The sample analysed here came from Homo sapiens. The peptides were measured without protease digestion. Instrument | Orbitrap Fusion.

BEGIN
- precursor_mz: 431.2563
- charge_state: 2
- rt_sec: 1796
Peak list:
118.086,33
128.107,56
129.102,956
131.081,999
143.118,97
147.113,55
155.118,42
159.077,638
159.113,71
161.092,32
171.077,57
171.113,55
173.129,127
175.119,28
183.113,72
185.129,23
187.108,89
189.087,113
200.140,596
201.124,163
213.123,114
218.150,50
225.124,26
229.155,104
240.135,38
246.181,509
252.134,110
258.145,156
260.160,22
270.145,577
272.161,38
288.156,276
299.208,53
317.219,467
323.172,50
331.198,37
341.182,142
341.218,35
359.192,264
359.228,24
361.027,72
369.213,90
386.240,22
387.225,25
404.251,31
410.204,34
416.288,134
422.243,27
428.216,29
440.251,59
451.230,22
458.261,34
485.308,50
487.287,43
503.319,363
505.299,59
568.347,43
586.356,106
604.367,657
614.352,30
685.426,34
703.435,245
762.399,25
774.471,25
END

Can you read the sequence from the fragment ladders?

The precursor ion at m/z 431.2563 carries charge 2+, so its neutral mass is 860.498 Da.

y ions in order from the C-terminus, measured from water plus a proton (19.018):
y1 118.086: +99.068 = V
y2 246.181: +128.095 = K
y3 317.219: +71.038 = A
y4 416.288: +99.069 = V
y5 503.319: +87.031 = S
y6 604.367: +101.048 = T
y7 703.435: +99.068 = V
y8 774.471: +71.036 = A
Step from the final y ion to the whole peptide (MH+): 87.03 = S

b ions: N-terminus first, starting mass one proton (1.007):
b2 159.077: +158.070 = possibly A + S, or G + T
b3 258.145: +99.068 = V
b4 359.192: +101.047 = T

Spectrum assigned to SAVTSVAKV (calc. 860.497 Da).

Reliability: 99%
Explained peaks:
ion	m/z
y1	118.09
y2	246.18
y3	317.22
y4	416.29
y5	503.32
y6	604.37
y7	703.44
y8	774.47
b2	159.08
b3	258.15
b4	359.19
y2-NH3	229.16
y3-H2O	299.21
y5-H2O	485.31
y6-H2O	586.36
y7-H2O	685.43
b3-H2O	240.14
b4-H2O	341.18
b5-H2O	428.22
a2	131.08
a4	331.20
int(AV-CO)	143.12
int(SV-CO)	159.11
int(TS-CO)	161.09
int(TS-H2O)	171.08
int(AV)	171.11
int(VT-CO)	173.13
int(VT-H2O)	183.11
int(SV)	187.11
int(TS)	189.09
int(AK)	200.14
int(VT)	201.12
int(VTS-H2O)	270.15
int(AVT)	272.16
int(VTS)	288.16
int(SVAK)	386.24
int(VTSV)	387.23